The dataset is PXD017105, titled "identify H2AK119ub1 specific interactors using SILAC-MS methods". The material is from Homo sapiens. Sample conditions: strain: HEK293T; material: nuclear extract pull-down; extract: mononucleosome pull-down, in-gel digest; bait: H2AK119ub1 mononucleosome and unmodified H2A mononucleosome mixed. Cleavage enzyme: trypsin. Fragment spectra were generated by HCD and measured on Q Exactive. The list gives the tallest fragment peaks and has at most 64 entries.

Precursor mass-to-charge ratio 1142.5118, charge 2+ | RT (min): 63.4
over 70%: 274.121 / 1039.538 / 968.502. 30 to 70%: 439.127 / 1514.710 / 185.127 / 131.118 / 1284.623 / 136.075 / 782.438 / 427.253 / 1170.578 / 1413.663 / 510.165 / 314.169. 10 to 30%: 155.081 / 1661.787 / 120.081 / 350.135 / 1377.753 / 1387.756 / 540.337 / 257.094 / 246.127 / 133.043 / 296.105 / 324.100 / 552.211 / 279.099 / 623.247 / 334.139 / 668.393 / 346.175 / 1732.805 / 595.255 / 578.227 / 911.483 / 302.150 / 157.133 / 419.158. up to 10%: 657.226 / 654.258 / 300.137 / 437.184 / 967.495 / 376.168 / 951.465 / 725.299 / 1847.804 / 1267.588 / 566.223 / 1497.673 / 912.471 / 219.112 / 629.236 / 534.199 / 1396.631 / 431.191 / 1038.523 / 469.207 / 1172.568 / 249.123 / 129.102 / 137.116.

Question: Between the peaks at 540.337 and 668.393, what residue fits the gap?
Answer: gap=128.056; residue=glutamine (Q); residue mass=128.059

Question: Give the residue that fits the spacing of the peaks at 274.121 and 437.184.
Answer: A residue mass of 163.063, that of tyrosine (Y), matches the observed gap of 163.063.

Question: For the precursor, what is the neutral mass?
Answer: It is 2283.009 Da, since (m/z − 1.00728) × 2 gives that value.

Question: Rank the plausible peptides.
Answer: LC[+57.0215]YDAFTENMAGENQLLER[+10.0083]
Estimated probability: 0.99

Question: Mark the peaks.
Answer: 185.127 y(1), 314.169 y(2), 427.253 y(3), 540.337 y(4), 668.393 y(5), 782.438 y(6), 911.483 y(7), 968.502 y(8), 1039.538 y(9), 1170.578 y(10), 1284.623 y(11), 1413.663 y(12), 1514.710 y(13), 1661.787 y(14), 1732.805 y(15), 274.121 b(2), 437.184 b(3), 552.211 b(4), 623.247 b(5), 1267.588 y(11)-NH3, 1396.631 y(12)-NH3, 1497.673 y(13)-NH3, 534.199 b(4)-H2O, 246.127 a(2), 595.255 a(5), 219.112 internal-AF, 249.123 internal-FT, 279.099 internal-YD, 296.105 internal-C[+57.0215]Y-CO, 324.100 internal-C[+57.0215]Y, 334.139 internal-DAF, 350.135 internal-YDA, 439.127 internal-C[+57.0215]YD, 510.165 internal-C[+57.0215]YDA, 120.081 immonium F, 133.043 immonium C(cam), 136.075 immonium Y